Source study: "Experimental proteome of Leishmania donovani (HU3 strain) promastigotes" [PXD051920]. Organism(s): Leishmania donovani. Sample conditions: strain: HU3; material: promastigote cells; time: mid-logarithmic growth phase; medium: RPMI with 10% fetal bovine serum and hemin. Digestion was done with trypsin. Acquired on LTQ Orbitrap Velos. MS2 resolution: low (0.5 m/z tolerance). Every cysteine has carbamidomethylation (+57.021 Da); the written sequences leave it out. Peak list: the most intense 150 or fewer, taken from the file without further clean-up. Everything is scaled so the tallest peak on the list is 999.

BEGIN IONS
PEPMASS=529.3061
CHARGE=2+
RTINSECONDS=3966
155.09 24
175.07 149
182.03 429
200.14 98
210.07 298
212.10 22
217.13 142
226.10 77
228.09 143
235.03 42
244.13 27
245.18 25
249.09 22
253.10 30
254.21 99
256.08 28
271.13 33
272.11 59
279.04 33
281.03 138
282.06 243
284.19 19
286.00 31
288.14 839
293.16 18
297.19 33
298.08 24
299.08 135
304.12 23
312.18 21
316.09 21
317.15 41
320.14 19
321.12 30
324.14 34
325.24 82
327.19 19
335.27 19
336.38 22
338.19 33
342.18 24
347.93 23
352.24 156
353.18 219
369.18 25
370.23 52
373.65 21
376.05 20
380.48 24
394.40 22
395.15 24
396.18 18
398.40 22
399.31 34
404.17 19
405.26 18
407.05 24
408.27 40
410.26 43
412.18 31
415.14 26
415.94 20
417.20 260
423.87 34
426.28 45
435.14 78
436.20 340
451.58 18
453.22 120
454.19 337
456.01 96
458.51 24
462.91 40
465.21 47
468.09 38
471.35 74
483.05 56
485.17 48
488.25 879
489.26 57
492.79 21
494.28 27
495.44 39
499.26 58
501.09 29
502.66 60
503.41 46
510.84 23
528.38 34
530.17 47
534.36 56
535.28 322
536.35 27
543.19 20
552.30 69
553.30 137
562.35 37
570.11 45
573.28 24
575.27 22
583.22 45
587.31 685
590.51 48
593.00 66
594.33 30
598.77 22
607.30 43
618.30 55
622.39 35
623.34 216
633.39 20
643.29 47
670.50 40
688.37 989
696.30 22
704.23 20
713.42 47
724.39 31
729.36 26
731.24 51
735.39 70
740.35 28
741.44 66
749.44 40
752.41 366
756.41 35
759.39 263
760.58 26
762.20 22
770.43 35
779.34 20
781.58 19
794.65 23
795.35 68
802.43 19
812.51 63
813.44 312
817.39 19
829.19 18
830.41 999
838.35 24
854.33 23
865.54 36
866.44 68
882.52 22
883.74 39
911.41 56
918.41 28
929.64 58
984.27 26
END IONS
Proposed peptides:
1) QVAATVAEIR 0.99
Calculated monoisotopic mass: 1056.5928 Da
Mass error: +4.6 ppm
Bond coverage: 8 of 9
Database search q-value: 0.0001
Residues the ladder does not order: Q1-V2
Fragment assignments:
830.41  y_8+
688.37  y_6+
488.25  y_4+
288.14  y_2+
587.31  y_5+
752.41  b_8-H2O+
454.19  b_5-NH3+
813.44  y_8-NH3+
210.07  b_2-H2O+
759.39  y_7+
417.20  y_3+
282.06  b_3-NH3+
353.18  b_4-NH3+
623.34  b_7-H2O+
352.24  b_4-H2O+
175.07  y_1+
228.09  b_2+
281.03  b_3-H2O+
553.30  b_6-NH3+
299.08  b_3+
453.22  b_5-H2O+
200.14  a_2+
552.30  b_6-H2O+
866.44  b_9-NH3+
489.26  y_4+ 13C
370.23  b_4+
770.43  b_8+
760.58  y_7+ 13C
342.18  a_4+